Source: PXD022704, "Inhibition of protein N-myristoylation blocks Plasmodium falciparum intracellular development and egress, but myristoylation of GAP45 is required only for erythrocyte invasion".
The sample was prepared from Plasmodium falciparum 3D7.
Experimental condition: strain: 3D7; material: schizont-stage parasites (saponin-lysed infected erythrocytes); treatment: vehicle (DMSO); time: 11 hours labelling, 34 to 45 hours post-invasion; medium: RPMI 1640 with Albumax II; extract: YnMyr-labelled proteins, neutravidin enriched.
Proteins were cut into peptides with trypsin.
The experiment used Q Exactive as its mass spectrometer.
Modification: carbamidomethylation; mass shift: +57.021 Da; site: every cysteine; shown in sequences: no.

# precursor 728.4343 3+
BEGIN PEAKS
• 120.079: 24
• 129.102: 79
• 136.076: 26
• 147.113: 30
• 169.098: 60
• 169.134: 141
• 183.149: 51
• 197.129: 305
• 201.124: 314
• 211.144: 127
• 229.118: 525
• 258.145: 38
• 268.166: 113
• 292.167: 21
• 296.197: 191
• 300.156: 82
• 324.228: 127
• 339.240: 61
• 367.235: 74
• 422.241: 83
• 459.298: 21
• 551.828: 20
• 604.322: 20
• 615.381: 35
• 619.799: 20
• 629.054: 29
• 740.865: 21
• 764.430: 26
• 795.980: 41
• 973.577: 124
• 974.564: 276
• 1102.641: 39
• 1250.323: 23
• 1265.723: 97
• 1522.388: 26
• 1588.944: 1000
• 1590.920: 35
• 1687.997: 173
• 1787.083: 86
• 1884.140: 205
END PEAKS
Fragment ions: 147.113 -> y1 +K, 422.241 -> y3 +FQ, 268.166 -> y4²⁺ +I, 764.430 -> y6 +QT, 974.564 -> y8 +PL, 551.828 -> y9²⁺ +K, 1265.723 -> y10 +Y, 1588.944 -> y13 +PLL, 1687.997 -> y14 +V, 1787.083 -> y15 +V, 1884.140 -> y16 +P, 229.118 -> b2 +VE, 300.156 -> b3 +A, 129.102 -> y1-H2O, 258.145 -> y2-NH3, 201.124 -> a2, 169.098 -> int. AP, 169.134 -> int. PV-CO, 183.149 -> int. PL-CO, 197.129 -> int. PV, 211.144 -> int. PL, 292.167 -> int. YK, 296.197 -> int. PVV, 324.228 -> int. PLL, 339.240 -> int. KPL, 367.235 -> int. APVV, 120.079 -> imm. F, 136.076 -> imm. Y
Best hit: VEAPVVPLLYKPLQTIFQK 0.99
Mods: none | Calculated monoisotopic mass: 2182.2766 Da | Intensity explained: 91% | Bonds covered: 12 of 18 | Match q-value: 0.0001 | From protein: Inorganic anion exchanger, inorganic anion antiporter (PF3D7_1471200, Q8IKC7) | Position in protein: 616-634 | Taxon: Plasmodium falciparum | Observed mass: 2182.281 Da | Order taken from the database: V1-E2, P7-L9, P12-L13, Q14-T15, F17-Q18